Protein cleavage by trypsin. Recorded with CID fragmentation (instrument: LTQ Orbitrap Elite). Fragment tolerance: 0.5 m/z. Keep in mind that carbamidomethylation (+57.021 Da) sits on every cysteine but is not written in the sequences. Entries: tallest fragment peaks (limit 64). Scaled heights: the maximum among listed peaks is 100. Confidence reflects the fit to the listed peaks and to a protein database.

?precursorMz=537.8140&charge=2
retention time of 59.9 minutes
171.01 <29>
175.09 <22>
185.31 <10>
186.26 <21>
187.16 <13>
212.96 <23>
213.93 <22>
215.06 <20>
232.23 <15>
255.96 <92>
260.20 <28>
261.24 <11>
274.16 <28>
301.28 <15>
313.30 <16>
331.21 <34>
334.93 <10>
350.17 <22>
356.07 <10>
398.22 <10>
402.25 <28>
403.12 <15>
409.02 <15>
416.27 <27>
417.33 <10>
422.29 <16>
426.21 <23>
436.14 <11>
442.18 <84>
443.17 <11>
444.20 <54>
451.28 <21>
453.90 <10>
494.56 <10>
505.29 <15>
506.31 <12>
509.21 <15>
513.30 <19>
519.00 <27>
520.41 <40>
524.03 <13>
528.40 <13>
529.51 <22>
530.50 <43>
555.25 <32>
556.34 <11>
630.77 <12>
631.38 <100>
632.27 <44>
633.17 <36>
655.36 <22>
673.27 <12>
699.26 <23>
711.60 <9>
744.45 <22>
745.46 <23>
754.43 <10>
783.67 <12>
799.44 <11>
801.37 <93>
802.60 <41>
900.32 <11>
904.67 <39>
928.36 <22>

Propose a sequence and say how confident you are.
SSVGLTQAALK 0.99

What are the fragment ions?
631.38 y6, 801.37 y8, 444.20 b5, 632.27 y6 iso1, 530.50 y5, 331.21 y3, 274.16 b3, 260.20 y2, 402.25 y4, 426.21 b5-H2O, 655.36 b7-H2O, 175.09 b2, 744.45 y7, 513.30 y5-NH3, 313.30 y3-H2O or b4-H2O, 673.27 b7

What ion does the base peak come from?
m/z 631.38 = y6; the last 6 residues (TQAALK), charge 1+.